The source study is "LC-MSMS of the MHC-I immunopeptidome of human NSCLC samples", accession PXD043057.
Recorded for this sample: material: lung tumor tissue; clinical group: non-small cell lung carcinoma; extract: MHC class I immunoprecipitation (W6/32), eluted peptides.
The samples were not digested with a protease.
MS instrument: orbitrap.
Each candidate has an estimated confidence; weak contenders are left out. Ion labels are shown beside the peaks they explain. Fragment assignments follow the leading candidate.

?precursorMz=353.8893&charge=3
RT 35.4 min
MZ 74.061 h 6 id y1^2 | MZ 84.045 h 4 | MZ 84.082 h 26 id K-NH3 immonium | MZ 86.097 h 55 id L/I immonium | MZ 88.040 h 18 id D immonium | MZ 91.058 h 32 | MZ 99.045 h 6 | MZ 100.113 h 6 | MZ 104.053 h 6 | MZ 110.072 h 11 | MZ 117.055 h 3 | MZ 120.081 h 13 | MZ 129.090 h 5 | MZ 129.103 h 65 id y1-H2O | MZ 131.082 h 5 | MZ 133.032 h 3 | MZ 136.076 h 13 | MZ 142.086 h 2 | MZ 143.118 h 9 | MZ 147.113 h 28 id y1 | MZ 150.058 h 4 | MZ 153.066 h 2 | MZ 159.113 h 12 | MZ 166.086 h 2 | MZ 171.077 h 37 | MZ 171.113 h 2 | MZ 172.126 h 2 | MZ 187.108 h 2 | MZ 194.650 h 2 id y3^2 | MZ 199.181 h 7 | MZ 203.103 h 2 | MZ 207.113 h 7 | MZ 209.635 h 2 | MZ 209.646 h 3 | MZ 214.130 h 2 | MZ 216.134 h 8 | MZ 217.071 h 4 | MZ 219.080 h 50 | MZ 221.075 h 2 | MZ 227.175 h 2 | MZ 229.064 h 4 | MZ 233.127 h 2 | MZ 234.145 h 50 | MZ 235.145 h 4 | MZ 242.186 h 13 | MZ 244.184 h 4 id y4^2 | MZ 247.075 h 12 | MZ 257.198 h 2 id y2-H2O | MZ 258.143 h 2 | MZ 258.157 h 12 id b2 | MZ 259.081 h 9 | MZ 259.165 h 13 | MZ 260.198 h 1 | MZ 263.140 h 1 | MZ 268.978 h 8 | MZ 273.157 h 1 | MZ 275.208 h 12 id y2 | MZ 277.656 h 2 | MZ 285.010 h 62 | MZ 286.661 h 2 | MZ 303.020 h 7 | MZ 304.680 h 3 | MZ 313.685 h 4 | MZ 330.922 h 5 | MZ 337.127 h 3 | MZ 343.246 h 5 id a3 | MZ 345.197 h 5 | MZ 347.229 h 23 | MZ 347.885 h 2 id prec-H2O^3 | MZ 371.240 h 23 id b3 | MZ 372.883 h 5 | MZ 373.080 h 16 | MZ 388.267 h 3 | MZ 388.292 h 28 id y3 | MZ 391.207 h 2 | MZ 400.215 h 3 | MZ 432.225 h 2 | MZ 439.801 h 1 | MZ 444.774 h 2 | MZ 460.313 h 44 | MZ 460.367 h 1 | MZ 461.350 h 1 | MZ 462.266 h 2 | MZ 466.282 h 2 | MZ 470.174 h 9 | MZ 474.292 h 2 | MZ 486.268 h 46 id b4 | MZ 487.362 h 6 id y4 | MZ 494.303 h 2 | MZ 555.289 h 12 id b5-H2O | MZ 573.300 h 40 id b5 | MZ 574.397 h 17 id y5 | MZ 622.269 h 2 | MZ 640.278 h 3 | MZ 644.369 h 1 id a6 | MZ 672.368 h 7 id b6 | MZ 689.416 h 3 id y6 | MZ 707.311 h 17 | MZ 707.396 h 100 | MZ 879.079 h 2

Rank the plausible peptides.
RTLDSVLKK - 0.99